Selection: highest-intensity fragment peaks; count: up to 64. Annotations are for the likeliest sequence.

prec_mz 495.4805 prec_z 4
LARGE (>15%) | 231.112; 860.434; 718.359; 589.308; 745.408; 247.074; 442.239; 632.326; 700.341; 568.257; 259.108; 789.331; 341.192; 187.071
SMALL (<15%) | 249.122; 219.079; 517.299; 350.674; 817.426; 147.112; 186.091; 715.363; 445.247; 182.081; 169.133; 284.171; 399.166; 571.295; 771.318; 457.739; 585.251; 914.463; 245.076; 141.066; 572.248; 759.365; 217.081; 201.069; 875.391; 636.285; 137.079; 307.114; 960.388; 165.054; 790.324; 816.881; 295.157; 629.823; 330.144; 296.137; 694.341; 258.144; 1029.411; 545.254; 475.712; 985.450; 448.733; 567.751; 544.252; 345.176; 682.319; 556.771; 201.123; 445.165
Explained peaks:
- 147.112: y_1
- 284.171: y_2
- 341.192: y_3
- 442.239: y_4
- 589.308: y_5
- 295.157: y_5^2
- 817.426: y_7
- 914.463: y_8
- 457.739: y_8^2
- 629.823: y_11^2
- 694.341: y_12^2
- 571.295: y_5-H2O
- 700.341: y_6-H2O
- 350.674: y_6-H2O^2
- 448.733: y_8-H2O^2
- 556.771: y_10-H2O^2
- 259.108: b_2-H2O
- 330.144: b_3-H2O
- 960.388: b_8-H2O
- 249.122: a_2
- 296.137: int. TGH
- 345.176: int. KES
Candidate peptides:
- EFADEEKESPVEFTGHK (almost certain)
Modified residues: none | Mass error: -1.4 ppm | Matched intensity: 31% | Bonds covered: 9 of 16 | Species: Homo sapiens | Observed mass: 1977.893 Da
Likely also present: MDLDEQLK (2+, m/z 496.24): b_2 247.074, y_4 517.299, y_5 632.326, y_6 745.408, y_7 860.434

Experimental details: The biological source of the sample is Homo sapiens. Conditions of this sample: strain: K562; treatment: none (nuclear proteome); extract: nuclear extract, FASP digest; method: label-free, SAX fractionation; fraction: SAX pH 4. The experiment used HCD for fragmentation.